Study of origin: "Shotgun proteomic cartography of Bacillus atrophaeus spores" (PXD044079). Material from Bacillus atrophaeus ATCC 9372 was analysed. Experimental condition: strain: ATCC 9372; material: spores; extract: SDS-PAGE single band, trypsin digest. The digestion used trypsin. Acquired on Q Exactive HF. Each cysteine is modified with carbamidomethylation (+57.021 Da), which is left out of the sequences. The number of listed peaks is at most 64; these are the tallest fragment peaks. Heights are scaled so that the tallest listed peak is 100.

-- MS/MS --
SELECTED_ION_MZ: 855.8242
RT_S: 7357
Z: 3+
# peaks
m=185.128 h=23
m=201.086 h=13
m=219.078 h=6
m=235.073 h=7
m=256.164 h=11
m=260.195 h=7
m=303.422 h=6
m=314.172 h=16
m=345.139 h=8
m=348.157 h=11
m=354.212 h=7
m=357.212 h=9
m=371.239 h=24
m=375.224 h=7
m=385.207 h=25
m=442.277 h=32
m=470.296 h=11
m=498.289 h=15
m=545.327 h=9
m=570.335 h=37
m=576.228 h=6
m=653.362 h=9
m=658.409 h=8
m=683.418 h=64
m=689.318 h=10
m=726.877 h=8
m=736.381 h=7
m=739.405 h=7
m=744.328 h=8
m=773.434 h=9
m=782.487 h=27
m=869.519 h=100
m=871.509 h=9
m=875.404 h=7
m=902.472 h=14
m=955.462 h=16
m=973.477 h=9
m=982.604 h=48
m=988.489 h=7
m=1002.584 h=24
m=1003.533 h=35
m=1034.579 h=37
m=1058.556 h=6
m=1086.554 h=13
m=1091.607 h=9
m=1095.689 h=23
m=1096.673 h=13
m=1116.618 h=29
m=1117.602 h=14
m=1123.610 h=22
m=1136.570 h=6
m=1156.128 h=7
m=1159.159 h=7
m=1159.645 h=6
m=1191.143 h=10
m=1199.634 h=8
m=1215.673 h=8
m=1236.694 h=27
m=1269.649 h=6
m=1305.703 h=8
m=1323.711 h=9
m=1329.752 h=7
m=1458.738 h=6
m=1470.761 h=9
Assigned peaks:
- 371.239: y3 +PVR
- 442.277: y4 +A
- 570.335: y5 +Q
- 683.418: y6 +L
- 782.487: y7 +V
- 869.519: y8 +S
- 982.604: y9 +L
- 1095.689: y10 +L
- 1329.752: y12 +SM(ox)
- 1034.579: y19++
- 185.128: b2 +AL
- 256.164: b3 +A
- 385.207: b4 +E
- 498.289: b5 +L
- 1123.610: b11
- 1236.694: b12 +L
- 1470.761: b14 +SM(ox)
- 354.212: y3-NH3
- 1002.584: y19-CH4SO++
- 1305.703: b13-H2O
- 653.362: b13-H2O++
- 726.877: b14-H2O++
- 357.212: a4
- 470.296: a5
- 201.086: internal AE
- 235.073: internal SM(ox)
- 314.172: internal LAE
- 348.157: internal LSM(ox)
Assignment: ALAELPSRDGLLSM(ox)LLSVLQAPVR (prob. 90%)
Elemental formula: C113H197N31O34S; Theoretical neutral mass: 2564.4360 Da; Backbone bonds with an ion: 14 of 23; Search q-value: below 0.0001; Source protein: Large ribosomal subunit protein uL10 (rplJ, A0ABM5M3K1); Protein positions: 125-148; Protein's organism: Bacillus atrophaeus